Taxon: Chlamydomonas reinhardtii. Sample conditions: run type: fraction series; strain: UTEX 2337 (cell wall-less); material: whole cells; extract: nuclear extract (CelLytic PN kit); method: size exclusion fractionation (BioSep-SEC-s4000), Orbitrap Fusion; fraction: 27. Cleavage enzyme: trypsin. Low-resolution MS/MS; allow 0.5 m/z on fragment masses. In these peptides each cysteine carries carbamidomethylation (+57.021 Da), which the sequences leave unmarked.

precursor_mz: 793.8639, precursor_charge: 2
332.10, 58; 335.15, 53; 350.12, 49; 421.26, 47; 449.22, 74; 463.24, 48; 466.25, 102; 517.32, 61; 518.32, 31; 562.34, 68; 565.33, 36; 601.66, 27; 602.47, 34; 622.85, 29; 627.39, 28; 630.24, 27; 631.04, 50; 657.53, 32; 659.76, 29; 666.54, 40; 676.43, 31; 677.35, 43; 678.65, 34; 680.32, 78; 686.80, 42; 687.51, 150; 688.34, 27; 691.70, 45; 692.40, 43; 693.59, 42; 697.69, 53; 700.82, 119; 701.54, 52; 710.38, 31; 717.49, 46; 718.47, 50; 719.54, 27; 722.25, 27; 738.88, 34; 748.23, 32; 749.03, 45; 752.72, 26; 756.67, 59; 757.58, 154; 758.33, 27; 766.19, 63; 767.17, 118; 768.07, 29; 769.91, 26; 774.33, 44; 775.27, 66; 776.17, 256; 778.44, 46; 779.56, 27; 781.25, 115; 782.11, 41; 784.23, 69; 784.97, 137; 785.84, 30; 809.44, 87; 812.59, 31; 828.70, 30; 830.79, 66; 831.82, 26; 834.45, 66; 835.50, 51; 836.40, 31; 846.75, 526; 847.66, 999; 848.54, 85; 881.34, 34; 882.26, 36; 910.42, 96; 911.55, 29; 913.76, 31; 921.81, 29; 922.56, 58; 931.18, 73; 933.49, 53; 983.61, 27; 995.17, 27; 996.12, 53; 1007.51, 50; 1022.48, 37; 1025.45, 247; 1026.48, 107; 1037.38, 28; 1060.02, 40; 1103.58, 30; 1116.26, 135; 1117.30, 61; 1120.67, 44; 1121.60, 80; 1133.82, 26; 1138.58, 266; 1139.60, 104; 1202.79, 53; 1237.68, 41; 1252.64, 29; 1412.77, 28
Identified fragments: 335.15 is y2, 466.25 is y3, 565.33 is y4, 680.32 is y5, 809.44 is y6, 910.42 is y7, 1025.45 is y8, 1138.58 is y9, 1237.68 is y10, 700.82 is y11^2, 350.12 is b3, 562.34 is b5, 677.35 is b6, 778.44 is b7, 1022.48 is b9, 1121.60 is b10, 1252.64 is b11, 1412.77 is b12, 1007.51 is y8-H2O, 1103.58 is b10-H2O, 421.26 is a4, 784.97 is p-H2O^2, 779.56 is b7 M+1, 911.55 is y7 M+1, 1026.48 is y8 M+1, 1139.60 is y9 M+1
Peptide call: VSYVLDTEDVMCR
Probability: 99%
Modified residues: only the fixed ones | Molecular formula: C66H107N17O24S2 | Theoretical neutral mass: 1585.7116 Da | Precursor mass error: +1.0 ppm | Share of listed intensity explained: 28% | Backbone bonds with an ion: 11 of 12 | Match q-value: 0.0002 | Protein match: Histone deacetylase interacting domain-containing protein (CHLRE_03g180800v5, A0A2K3DXQ9) | Protein positions: 1125-1137 | Residues whose order the peaks leave open: V1-S2